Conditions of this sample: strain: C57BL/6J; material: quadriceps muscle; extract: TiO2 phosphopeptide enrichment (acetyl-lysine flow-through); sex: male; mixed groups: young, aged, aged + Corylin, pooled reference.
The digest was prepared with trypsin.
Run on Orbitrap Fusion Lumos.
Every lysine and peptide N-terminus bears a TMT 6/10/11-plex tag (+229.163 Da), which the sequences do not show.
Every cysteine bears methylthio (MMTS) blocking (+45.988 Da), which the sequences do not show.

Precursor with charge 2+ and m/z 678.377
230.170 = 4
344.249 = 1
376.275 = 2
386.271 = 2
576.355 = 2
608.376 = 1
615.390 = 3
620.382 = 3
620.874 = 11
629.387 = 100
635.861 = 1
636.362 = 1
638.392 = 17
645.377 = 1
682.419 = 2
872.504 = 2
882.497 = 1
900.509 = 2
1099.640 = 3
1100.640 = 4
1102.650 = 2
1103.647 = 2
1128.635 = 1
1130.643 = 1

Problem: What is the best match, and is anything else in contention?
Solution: RVQS[Phospho]AEK (prob. 99%)

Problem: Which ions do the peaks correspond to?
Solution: whole tag (230.170), y1 (376.275), b1 (386.271), y3 (576.355), precursor-H3PO4++ (629.387), y4-H3PO4 (645.377), b4-H3PO4 (682.419), y6-H3PO4 (872.504), b6-H3PO4 (882.497)

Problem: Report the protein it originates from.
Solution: Microtubule-associated serine/threonine-protein kinase 1 (Mast1, Q9R1L5), residues 1265 to 1271; the same sequence is also encoded elsewhere (other genes: 1).

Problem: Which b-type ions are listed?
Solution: b1.

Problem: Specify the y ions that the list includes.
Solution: y1 and y3.

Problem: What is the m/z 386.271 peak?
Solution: It is b1 at m/z 386.271: the first residue (R), charge 1+.